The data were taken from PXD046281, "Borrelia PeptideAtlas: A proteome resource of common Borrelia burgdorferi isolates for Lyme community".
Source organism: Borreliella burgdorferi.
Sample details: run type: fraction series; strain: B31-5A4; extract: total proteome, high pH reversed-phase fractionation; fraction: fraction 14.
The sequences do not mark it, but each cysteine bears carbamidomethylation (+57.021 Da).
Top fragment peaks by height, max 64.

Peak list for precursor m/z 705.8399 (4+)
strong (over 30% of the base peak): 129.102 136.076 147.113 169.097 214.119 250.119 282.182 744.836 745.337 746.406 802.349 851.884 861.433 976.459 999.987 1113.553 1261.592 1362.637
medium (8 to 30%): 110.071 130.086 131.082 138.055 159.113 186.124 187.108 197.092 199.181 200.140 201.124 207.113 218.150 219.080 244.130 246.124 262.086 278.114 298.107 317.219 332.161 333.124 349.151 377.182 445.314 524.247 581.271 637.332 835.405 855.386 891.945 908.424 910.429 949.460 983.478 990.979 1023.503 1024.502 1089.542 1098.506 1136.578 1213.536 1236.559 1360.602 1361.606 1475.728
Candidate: VNYAM[+15.9949]NITDIGHLTGDLDDGEDKVAK (99%)
Modifications: oxidation on M5 | Formula: C119H190N32O45S | Mass error: +0.8 ppm | Share of listed intensity explained: 61% | Bonds covered: 18 of 25 | Measured neutral mass: 2819.330 Da | Order not shown by the fragments: V1-N2, A4-M5, N6-I7, G11-H12, G15-D16, G20-D22
Peak identities:
Imm-H: 110.071
y1-18: 129.102
y1-17: 130.086
Imm-Y: 136.076
y1: 147.113
y3(2+): 159.113
a2: 186.124
b2-17: 197.092
y2-18: 200.140
y2-17: 201.124
b2: 214.119
y2: 218.150
int AM[+15.9949]: 219.080
int DK: 244.130
int NY-28: 250.119
int M[+15.9949]N: 262.086
int NY: 278.114
y3: 317.219
int AM[+15.9949]N: 333.124
int NYA: 349.151
b3: 377.182
y4: 445.314
y7: 746.406
y16(2+): 835.405
y8: 861.433
y17(2+): 891.945
y18(2+): 949.460
y9: 976.459
y19-18(2+): 990.979
y19(2+): 999.987
y10: 1089.542
y21(2+): 1113.553
y12: 1261.592
y13: 1362.637
y14: 1475.728